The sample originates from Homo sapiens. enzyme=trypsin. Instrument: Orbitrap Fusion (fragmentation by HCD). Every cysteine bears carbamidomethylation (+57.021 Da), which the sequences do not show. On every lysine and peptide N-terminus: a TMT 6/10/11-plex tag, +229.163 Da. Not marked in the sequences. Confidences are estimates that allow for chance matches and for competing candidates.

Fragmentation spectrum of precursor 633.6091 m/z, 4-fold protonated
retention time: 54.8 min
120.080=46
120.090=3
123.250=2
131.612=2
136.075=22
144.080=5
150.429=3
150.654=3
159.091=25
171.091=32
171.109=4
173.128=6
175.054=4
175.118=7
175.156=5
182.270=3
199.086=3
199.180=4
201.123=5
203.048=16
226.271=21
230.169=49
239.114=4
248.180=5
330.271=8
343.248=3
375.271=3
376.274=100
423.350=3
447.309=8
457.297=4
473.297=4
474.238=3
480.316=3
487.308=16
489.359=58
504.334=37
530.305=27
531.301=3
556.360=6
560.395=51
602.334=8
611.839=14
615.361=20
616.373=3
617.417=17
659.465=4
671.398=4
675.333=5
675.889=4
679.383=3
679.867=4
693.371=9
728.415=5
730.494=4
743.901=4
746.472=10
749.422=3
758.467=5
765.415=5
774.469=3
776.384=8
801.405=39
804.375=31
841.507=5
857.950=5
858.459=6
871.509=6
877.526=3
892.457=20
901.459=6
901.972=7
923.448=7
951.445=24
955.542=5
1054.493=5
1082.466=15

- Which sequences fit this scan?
  EDIKDYYTDLSILQK
Assignment confidence: 0.99

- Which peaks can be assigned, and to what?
  136.075 → Imm-Y
230.169 → whole tag
376.274 → y1
457.297 → y6-NH3++
474.238 → b2
487.308 → y2-NH3
504.334 → y2
530.305 → b5++
611.839 → b6++
617.417 → y3
693.371 → b7++
730.494 → y4
743.901 → b8++
801.405 → b9++
857.950 → b10++
858.459 → b10++ iso1
892.457 → b11-H2O++
901.459 → b11++